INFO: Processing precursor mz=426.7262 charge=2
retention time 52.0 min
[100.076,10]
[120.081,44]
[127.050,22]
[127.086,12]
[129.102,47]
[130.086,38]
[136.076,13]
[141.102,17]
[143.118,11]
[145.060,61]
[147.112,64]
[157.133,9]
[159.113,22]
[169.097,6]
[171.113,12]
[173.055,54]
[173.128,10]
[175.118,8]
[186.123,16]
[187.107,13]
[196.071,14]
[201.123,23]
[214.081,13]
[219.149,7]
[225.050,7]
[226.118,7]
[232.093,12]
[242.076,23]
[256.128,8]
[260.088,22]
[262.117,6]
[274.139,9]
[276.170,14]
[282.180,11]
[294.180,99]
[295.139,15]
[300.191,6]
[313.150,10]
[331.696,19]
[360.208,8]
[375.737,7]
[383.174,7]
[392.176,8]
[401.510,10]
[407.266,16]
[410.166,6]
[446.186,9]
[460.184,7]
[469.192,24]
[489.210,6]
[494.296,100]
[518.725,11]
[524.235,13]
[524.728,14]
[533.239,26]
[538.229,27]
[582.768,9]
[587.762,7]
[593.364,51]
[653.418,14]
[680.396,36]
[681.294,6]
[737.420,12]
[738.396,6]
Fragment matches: 147.11 is y1; 294.18 is y2; 407.27 is y3; 494.30 is y4; 593.36 is y5; 680.40 is y6; 737.42 is y7; 173.06 is b2; 260.09 is b3; 446.19 is b5; 129.10 is y1-H2O; 130.09 is y1-NH3; 276.17 is y2-H2O; 331.70 is y6-H2O^2+; 360.21 is y7-H2O^2+; 242.08 is b3-H2O; 145.06 is a2; 232.09 is a3; 159.11 is internal SV-CO; 169.10 is internal SV-H2O; 173.13 is internal SI-CO; 187.11 is internal SV; 201.12 is internal SI; 256.13 is internal SVS-H2O; 274.14 is internal SVS; 282.18 is internal VSI-H2O; 300.19 is internal VSI; 120.08 is imm. F
Rank 1: DGSVSIFK
Reliability: 0.99
Modifications: none
Calculated monoisotopic mass: 851.4389 Da
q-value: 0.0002
Protein match: glutamine--fructose-6-phosphate transaminase (isomerizing) (AXG93_1587s1310, A0A176WP27)
Position in protein: 286-293
Protein's organism: Marchantia polymorpha
Order not shown by the fragments: none

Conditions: The origin of the sample is Marchantia polymorpha. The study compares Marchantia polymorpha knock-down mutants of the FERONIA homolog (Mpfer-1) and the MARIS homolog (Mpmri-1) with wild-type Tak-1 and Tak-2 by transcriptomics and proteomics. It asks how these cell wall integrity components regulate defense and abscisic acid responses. The digesting enzyme was trypsin. The fragmentation method was HCD, and the measurements were made on Q Exactive Plus.